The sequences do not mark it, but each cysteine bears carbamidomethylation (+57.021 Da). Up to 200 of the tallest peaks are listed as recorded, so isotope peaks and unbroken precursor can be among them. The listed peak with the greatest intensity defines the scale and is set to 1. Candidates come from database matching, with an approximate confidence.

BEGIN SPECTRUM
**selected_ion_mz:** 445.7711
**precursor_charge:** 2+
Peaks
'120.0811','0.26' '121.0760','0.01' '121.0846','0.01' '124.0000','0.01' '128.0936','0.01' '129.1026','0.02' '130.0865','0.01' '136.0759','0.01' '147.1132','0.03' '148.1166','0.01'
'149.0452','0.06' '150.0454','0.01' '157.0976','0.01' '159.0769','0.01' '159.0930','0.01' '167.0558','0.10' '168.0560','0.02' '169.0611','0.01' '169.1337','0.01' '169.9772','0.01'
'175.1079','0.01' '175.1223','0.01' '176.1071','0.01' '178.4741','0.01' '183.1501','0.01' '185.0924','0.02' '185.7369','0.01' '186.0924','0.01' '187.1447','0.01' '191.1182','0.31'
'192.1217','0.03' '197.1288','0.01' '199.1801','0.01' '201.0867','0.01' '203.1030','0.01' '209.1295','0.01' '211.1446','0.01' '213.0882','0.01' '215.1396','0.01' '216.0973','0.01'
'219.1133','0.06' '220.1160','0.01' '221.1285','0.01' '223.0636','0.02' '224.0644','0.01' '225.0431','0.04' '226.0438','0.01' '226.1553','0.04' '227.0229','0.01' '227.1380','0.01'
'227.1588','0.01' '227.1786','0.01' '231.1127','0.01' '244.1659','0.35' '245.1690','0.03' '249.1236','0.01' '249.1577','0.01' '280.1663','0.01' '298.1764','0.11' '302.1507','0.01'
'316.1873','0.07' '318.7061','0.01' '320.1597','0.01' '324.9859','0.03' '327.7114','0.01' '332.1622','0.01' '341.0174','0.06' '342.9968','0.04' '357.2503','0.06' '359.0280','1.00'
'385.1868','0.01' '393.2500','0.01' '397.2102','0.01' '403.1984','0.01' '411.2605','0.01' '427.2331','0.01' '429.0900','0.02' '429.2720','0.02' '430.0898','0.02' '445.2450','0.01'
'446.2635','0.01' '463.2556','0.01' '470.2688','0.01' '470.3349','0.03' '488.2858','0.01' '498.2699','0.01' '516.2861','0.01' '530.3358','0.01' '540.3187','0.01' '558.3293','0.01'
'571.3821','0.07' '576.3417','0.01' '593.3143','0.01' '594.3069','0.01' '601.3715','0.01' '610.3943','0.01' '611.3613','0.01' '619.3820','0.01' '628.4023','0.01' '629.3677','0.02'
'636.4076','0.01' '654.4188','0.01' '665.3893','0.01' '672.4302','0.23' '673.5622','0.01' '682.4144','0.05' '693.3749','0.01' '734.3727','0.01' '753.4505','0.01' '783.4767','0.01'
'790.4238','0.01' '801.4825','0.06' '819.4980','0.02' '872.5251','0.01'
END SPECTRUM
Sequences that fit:
1. AFTTLLPK, 99%
Explained intensity: 54%
Bonds covered: 7 of 7
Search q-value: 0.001
Precursor neutral mass: 889.528 Da
Stretches of unproven order: none
Identified fragments: 147.1132 -> y1 +K; 244.1659 -> y2 +P; 357.2503 -> y3 +L; 470.3349 -> y4 +L; 571.3821 -> y5 +T; 672.4302 -> y6 +T; 819.4980 -> y7 +F; 219.1133 -> b2 +AF; 320.1597 -> b3 +T; 129.1026 -> y1-H2O; 130.0865 -> y1-NH3; 226.1553 -> y2-H2O; 227.1380 -> y2-NH3; 654.4188 -> y6-H2O; 327.7114 -> y6-H2O++; 801.4825 -> y7-H2O; 302.1507 -> b3-H2O; 403.1984 -> b4-H2O; 516.2861 -> b5-H2O; 629.3677 -> b6-H2O; 191.1182 -> a2; 175.1079 -> internal TT-CO; 183.1501 -> internal LP-CO; 185.0924 -> internal TT-H2O; 187.1447 -> internal TL-CO; 197.1288 -> internal TL-H2O; 203.1030 -> internal TT; 211.1446 -> internal LP; 215.1396 -> internal TL; 221.1285 -> internal FT-CO; 231.1127 -> internal FT-H2O; 249.1236 -> internal FT; 298.1764 -> internal TTL-H2O; 316.1873 -> internal TTL; 429.2720 -> internal TTLL; 463.2556 -> internal FTTL; 120.0811 -> immonium F; 121.0846 -> immonium F isotope; 148.1166 -> y1 isotope; 192.1217 -> a2 isotope; 220.1160 -> b2 isotope; 227.1588 -> y2-H2O isotope; 245.1690 -> y2 isotope

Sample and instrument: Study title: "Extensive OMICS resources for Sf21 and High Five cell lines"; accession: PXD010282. The study covers Spodoptera frugiperda and Trichoplusia ni. Conditions of this sample: strain: High Five; material: cells; extract: tryptic peptides, high pH reversed-phase prefractionated; method: MaxQuant Andromeda peak list, HCD FTMS. Digestion enzyme: trypsin. The peak lists were processed by MaxQuant, which moves fragments of known charge to their 1+ m/z.